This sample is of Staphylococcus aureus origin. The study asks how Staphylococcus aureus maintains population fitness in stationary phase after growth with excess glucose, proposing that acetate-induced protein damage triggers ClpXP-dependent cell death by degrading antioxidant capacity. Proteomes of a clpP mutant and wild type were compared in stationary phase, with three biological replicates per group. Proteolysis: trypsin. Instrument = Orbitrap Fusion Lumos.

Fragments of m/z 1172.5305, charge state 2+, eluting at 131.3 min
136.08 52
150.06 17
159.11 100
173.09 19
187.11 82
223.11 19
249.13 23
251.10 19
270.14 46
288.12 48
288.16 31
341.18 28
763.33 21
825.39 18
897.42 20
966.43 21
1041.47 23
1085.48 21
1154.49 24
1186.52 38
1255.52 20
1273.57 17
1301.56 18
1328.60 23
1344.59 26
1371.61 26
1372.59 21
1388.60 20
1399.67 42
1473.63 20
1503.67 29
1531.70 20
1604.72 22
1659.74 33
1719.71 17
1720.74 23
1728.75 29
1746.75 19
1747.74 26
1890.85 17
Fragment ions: 150.06 -> y1 +M; 249.13 -> y2 +V; 187.11 -> b2 +SV; 288.16 -> b3 +T; 763.33 -> b8; 1328.60 -> b13; 1399.67 -> b14 +A; 1659.74 -> b16 +ME; 1746.75 -> b17 +S; 270.14 -> b3-H2O; 341.18 -> b4-H2O; 1728.75 -> b17-H2O; 159.11 -> a2; 173.09 -> int TA; 223.11 -> int SY-CO; 251.10 -> int SY; 288.12 -> int TAD; 136.08 -> immonium Y
Top hit: SVTADTGMDVLTHAMESYVSVM
P(correct): 90%
Mods: none | Calculated mass: 2343.0433 Da | Precursor mass error: +1.4 ppm | Explained intensity: 57% | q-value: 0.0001 | Observed mass: 2343.046 Da | Stretches of unproven order: S1-V2, A4-M8, D9-H13, M15-E16, Y18-S20